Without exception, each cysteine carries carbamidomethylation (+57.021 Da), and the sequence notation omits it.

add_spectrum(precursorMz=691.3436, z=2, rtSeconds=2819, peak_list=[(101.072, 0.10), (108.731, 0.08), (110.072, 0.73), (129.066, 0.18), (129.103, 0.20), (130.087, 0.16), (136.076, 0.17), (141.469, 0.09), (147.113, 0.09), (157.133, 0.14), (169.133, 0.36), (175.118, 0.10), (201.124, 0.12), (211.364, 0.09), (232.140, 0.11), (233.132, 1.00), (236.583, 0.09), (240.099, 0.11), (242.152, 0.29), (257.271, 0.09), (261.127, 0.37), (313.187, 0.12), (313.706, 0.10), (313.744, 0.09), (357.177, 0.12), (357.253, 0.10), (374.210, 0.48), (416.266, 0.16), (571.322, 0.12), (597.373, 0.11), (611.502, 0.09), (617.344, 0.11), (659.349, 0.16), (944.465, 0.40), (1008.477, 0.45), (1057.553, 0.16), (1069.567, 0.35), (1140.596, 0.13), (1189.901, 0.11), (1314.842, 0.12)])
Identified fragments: 175.118 -> y1 +R | 232.140 -> y2 +G | 416.266 -> y4 +AI | 659.349 -> y6 +QD | 1008.477 -> y9 +TTM[+15.9949] | 261.127 -> b2 +M[+15.9949]I | 374.210 -> b3 +I | 233.132 -> a2 | 242.152 -> int. AIG | 357.177 -> int. DAIG | 101.072 -> Imm-Q
Top candidate: M[+15.9949]IITTM[+15.9949]QDAIGR (moderate, 65%); alternatively M[+15.9949]ILTTM[+15.9949]QDAIGR (very low, 35%)
Mass alone cannot separate the I and L versions.
Precursor neutral mass: 1380.673 Da

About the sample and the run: Sample details: organism: Helicobacter pylori. Cleaved with trypsin.